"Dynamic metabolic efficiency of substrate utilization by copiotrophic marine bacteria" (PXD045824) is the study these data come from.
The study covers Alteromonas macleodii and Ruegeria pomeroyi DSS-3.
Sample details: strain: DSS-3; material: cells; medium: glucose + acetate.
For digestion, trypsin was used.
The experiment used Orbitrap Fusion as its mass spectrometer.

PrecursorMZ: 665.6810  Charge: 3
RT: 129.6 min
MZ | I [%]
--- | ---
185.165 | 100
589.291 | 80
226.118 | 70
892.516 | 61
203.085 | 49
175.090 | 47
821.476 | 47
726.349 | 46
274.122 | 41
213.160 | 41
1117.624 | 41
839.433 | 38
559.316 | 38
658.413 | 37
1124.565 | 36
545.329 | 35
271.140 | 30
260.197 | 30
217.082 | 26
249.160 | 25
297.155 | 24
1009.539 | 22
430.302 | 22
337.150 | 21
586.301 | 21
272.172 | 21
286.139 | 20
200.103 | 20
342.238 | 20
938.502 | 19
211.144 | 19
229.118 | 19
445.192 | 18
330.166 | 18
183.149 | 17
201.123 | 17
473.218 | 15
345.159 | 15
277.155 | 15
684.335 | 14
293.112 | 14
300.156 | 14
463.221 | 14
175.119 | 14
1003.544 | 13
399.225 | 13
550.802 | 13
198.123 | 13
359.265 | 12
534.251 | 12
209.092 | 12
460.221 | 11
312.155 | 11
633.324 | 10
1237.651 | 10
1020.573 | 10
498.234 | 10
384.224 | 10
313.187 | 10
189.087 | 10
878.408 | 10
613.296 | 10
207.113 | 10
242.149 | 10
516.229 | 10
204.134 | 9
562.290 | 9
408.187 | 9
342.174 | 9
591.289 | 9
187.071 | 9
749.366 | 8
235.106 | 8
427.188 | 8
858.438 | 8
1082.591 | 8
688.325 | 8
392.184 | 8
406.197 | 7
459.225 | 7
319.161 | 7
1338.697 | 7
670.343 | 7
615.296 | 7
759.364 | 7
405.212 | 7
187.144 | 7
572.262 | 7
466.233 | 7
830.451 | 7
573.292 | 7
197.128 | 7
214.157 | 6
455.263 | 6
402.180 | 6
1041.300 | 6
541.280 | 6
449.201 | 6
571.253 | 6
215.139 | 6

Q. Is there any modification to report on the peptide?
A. No, none.

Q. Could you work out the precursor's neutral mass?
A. Computed: 1994.021 Da. Method: (m/z − 1.00728) × 3.

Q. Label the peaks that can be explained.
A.
y8: 892.516
b2: 203.085
a2: 175.090
y7: 821.476
b3: 274.122
y10: 1117.624
y10^2+: 559.316
y6: 658.413
y5: 545.329
internal-AAQ: 271.140
y2: 260.197
internal-PQA: 297.155
y4: 430.302
b6: 586.301
internal-DAV: 286.139
y3-NH3: 342.238
b5: 473.218
b4: 345.159
internal-IDA: 300.156
internal-AYID: 463.221
y9-NH3: 1003.544
internal-IDAV: 399.225
y10-NH3^2+: 550.802
y3: 359.265
internal-PQAY: 460.221
y9: 1020.573
internal-AAQL: 384.224
internal-AQL: 313.187
b8: 878.408
b7: 749.366
internal-PQAYID: 688.325
internal-YID: 392.184
internal-LYE: 406.197
internal-QLY: 405.212
internal-MAAQ: 402.180

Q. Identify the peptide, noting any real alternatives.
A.
1. AMAAQLYEPQAYIDAVLK - 99%

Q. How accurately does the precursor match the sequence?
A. The calculated value is m/z 665.6800, and the resulting error is +1.4 ppm.